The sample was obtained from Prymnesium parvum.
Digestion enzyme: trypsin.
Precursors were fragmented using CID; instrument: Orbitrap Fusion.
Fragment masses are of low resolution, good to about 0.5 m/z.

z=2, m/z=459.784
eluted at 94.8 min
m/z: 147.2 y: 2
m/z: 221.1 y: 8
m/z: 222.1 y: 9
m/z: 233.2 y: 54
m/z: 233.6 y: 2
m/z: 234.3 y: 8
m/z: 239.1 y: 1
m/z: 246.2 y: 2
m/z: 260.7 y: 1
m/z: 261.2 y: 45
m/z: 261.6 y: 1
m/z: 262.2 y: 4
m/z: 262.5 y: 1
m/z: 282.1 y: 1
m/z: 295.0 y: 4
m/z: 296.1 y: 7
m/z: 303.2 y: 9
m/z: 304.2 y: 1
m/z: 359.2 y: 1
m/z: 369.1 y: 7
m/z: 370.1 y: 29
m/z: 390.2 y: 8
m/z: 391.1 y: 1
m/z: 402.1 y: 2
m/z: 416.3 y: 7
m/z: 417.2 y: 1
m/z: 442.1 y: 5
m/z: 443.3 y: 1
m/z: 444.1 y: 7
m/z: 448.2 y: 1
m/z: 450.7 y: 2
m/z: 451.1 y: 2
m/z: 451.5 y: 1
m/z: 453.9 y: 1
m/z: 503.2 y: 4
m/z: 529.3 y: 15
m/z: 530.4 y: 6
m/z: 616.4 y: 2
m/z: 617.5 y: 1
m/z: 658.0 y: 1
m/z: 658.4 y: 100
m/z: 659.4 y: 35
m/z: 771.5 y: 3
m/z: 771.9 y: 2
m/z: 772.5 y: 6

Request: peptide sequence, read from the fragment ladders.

The precursor is at m/z 459.784, its charge is 2+, and its neutral mass is 917.553 Da.

The y ions, taken from the C-terminus, build up from water plus a proton (19.018):
y2 246.2: +227.2 = a gap that fits A + R, or K/Q + V, or L/I + N (order open)
y3 303.2: +57.0 = G
y4 416.3: +113.1 = L/I
y5 529.3: +113.0 = L/I
y6 658.4: +129.1 = E
y7 771.5: +113.1 = L/I
Whole peptide (MH+) minus the last y ion: 147.1 = F

From a start of one proton (1.007), the b ions read from the N-terminal end:
b2 261.2: +260.2 = a gap that fits E + M, or F + L/I, or L/I + M(+15.99), or P + Y (order open)
b3 390.2: +129.0 = E
b4 503.2: +113.0 = L/I
b5 616.4: +113.2 = L/I
b(n) 772.5: +156.1 = a gap that fits R, or G + V (order open)
(MH+ - H2O) less the final b ion: 128.1 = K/Q

From b 772.5, y 246.2 and the neutral mass: 99.1 = V

matched_peptide = FLELLGVK; calculated_mass = 917.559 Da. These steps cannot tell L from I or K from Q.

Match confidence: 0.99
Peaks accounted for:
m/z 246.2: y2
m/z 303.2: y3
m/z 416.3: y4
m/z 529.3: y5
m/z 658.4: y6
m/z 771.5: y7
m/z 261.2: b2
m/z 390.2: b3
m/z 503.2: b4
m/z 616.4: b5
m/z 772.5: b7
m/z 233.2: a2
m/z 391.1: b3 isotope
m/z 417.2: y4 isotope
m/z 530.4: y5 isotope
m/z 659.4: y6 isotope